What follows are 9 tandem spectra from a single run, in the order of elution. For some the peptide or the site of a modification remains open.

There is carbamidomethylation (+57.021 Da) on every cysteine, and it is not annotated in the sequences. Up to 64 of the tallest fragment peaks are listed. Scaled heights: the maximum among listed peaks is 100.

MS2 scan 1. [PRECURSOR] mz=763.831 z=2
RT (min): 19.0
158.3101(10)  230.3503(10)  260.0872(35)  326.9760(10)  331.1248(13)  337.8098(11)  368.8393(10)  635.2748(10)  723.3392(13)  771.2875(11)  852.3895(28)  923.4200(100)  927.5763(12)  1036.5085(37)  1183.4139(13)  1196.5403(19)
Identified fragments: y(6) = 723.3392; y(7) +E = 852.3895; y(8) +A = 923.4200; y(9) +I = 1036.5085; y(10) +C = 1196.5403; b(3) +SGD = 260.0872; b(4) +A = 331.1248
Peptide call: SGDACIAEYQ(+0.98)QAGR
Certainty: toss-up, 45%
Other possibilities: SGDACIAEYQQ(+0.98)AGR - toss-up, 40%; none of these - long shot, 15%
These differ only in where the modification sits.
Precursor neutral mass: 1525.647 Da

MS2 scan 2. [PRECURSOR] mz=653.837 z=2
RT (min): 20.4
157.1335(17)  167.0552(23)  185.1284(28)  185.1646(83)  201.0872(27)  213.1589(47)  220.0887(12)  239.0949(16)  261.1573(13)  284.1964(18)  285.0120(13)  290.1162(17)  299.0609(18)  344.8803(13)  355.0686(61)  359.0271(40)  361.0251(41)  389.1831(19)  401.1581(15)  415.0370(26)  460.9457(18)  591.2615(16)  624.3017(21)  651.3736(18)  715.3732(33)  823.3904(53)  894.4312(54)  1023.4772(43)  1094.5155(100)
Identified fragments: y(2) +NK = 261.1573; y(5) +SQ(+0.98)F = 624.3017; y(7) +AQ = 823.3904; y(8) +A = 894.4312; y(9) +E = 1023.4772; y(10) +A = 1094.5155; b(2) +VL = 213.1589; b(3) +A = 284.1964; a(2) = 185.1646; int LA-CO = 157.1335; int LA = 185.1284; int AE = 201.0872
Peptide call: VLAEAAQSQ(+0.98)FNK
Certainty: likely, 80%
Other possibilities: VLAEAAQSQFN(+0.98)K - long shot, 10%
These differ only in where the modification sits.
Precursor neutral mass: 1305.659 Da

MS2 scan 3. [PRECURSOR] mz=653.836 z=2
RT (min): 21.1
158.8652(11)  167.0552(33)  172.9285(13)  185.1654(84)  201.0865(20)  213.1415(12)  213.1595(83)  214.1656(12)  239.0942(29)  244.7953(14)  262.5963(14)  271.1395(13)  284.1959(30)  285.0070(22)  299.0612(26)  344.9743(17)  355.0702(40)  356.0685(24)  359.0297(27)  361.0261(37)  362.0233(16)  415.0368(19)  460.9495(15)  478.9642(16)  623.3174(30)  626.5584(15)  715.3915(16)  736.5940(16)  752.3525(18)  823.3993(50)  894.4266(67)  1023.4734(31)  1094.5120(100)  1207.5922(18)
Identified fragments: y(5) = 623.3174; y(6) +Q(+0.98) = 752.3525; y(7) +A = 823.3993; y(8) +A = 894.4266; y(9) +E = 1023.4734; y(10) +A = 1094.5120; y(11) +L = 1207.5922; b(2) +VL = 213.1595; b(3) +A = 284.1959; a(2) = 185.1654; int AE = 201.0865
Peptide call: VLAEAAQ(+0.98)SQFNK
Certainty: very likely, 95%
Formula: C57H91N15O20 | Monoisotopic mass: 1305.6565 Da | Intensity explained: 54% | Bonds covered: 7 of 11 | Precursor neutral mass: 1305.657 Da

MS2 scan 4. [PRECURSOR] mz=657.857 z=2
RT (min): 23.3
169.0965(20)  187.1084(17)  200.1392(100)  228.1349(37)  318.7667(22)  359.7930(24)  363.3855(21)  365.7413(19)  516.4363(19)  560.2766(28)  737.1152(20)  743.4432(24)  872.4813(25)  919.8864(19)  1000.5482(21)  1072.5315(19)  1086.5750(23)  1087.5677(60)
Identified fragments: y(7) = 743.4432; y(8) +Q(+0.98) = 872.4813; y(9) +Q = 1000.5482; y(10) +S = 1087.5677; b(2) +NL = 228.1349; a(2) = 200.1392
Peptide call: NLSQQ(+0.98)NLNALAK
Certainty: likely, 75%
Other possibilities: NLSQ(+0.98)QNLNALAK - long shot, 5%; none of these - long shot, 20%
These differ only in where the modification sits.
Precursor neutral mass: 1313.699 Da

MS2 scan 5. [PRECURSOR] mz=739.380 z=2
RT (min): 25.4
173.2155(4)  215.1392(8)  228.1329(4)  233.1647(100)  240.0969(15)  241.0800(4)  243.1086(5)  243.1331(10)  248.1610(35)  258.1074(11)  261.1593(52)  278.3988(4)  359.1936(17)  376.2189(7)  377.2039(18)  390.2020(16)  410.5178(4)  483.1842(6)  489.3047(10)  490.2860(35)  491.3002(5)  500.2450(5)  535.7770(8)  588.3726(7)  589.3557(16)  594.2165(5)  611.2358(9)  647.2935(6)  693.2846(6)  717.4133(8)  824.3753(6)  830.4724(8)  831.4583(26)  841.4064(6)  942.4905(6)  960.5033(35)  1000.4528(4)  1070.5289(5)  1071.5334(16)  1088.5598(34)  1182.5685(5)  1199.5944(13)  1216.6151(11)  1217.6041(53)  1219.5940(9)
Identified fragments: y(2) +TK = 248.1610; y(3) +E = 377.2039; y(4) +L = 490.2860; y(5) +V = 589.3557; y(6) +Q = 717.4133; y(7) +N = 831.4583; y(8) +Q(+0.98) = 960.5033; y(9) +Q = 1088.5598; y(10) +E = 1217.6041; b(2) +FL = 261.1593; b(3) +E = 390.2020; y(3)-H2O = 359.1936; y(8)-H2O = 942.4905; y(9)-NH3 = 1071.5334; y(9)-H2O^2 = 535.7770; y(10)-H2O = 1199.5944; b(4)-H2O = 500.2450; a(2) = 233.1647; int LE-CO = 215.1392; int QV = 228.1329; int EQ-H2O = 240.0969; int NQ = 243.1086; int LE = 243.1331; int EQ = 258.1074
Peptide call: FLEQQ(+0.98)NQVLETK
Certainty: near certain, 98%
Formula: C65H104N16O23 | Monoisotopic mass: 1476.7460 Da | Intensity explained: 81% | Bonds covered: 9 of 11 | Precursor neutral mass: 1476.745 Da

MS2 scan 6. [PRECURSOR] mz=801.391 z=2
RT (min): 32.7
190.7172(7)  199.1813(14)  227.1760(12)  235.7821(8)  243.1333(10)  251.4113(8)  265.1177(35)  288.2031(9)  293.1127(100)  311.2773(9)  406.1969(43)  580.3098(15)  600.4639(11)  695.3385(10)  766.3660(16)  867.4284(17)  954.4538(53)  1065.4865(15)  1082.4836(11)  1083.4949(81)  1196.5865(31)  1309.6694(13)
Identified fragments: y(2) +IR = 288.2031; y(4) +YE = 580.3098; y(5) +D = 695.3385; y(6) +A = 766.3660; y(7) +T = 867.4284; y(8) +S = 954.4538; y(9) +Q(+0.98) = 1083.4949; y(10) +I = 1196.5865; y(11) +L = 1309.6694; b(2) +YE = 293.1127; b(3) +L = 406.1969; y(9)-H2O = 1065.4865; a(2) = 265.1177; int LI-CO = 199.1813; int LI = 227.1760; int EL = 243.1333
Peptide call: YELIQ(+0.98)STADYEIR
Certainty: near certain, 99%
Formula: C71H108N16O26 | Monoisotopic mass: 1600.7621 Da | Intensity explained: 90% | Bonds covered: 9 of 12 | Precursor neutral mass: 1600.767 Da

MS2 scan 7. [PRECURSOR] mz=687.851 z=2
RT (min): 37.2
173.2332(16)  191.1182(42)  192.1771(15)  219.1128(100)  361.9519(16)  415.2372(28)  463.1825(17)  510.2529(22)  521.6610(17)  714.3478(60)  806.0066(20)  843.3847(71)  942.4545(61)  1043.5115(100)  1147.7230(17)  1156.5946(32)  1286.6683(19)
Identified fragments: none
Peptide call: no peptide assigned
Precursor neutral mass: 1373.687 Da

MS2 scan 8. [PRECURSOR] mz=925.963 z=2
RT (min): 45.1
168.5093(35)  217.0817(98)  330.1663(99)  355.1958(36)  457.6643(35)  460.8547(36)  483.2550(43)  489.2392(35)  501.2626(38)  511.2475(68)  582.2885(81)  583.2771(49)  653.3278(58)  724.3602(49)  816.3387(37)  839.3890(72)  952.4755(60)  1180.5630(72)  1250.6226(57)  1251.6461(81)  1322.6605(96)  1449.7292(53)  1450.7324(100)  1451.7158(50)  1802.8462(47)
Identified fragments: y(5) = 582.2885; y(6) +A = 653.3278; y(7) +A = 724.3602; y(8) +N(+0.98) = 839.3890; y(9) +L = 952.4755; y(13) = 1322.6605; y(15) +GA = 1450.7324; b(2) +SE = 217.0817; b(3) +L = 330.1663; b(6)-H2O = 511.2475
Peptide call: SELAGAAADLLN(+0.98)AASQYGK
Certainty: near certain, 98%
Formula: C79H127N21O30 | Monoisotopic mass: 1849.9058 Da | Intensity explained: 53% | Bonds covered: 9 of 18 | Precursor neutral mass: 1849.911 Da

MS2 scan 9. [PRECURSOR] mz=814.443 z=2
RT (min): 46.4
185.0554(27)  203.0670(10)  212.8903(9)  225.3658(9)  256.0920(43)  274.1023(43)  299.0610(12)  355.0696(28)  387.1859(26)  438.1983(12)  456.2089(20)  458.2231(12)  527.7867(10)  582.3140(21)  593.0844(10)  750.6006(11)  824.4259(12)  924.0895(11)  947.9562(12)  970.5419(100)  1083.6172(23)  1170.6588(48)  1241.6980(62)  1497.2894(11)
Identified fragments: y(8) = 970.5419; y(9) +L = 1083.6172; y(10) +S = 1170.6588; y(11) +A = 1241.6980; b(2) +DS = 203.0670; b(3) +A = 274.1023; b(4) +I = 387.1859; b(5) +A = 458.2231; b(2)-H2O = 185.0554; b(3)-H2O = 256.0920
Peptide call: DSAIASLPVEELIE(+14.02)K
Certainty: long shot, 15%
Other possibilities: DSAIASLPVE(+14.02)ELIEK - long shot, 10%; DSAIASLPVEE(+14.02)LIEK - long shot, 10%; none of these - likely, 65%
These differ only in where the modification sits.
Precursor neutral mass: 1626.871 Da

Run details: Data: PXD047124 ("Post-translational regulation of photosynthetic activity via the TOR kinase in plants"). The sample was prepared from Nicotiana benthamiana. Recorded for this sample: material: leaf; treatment: biotin labelling; extract: streptavidin enrichment of biotinylated proteins. The proteins had been digested by trypsin. Spectra were acquired by HCD fragmentation; the instrument was Q Exactive.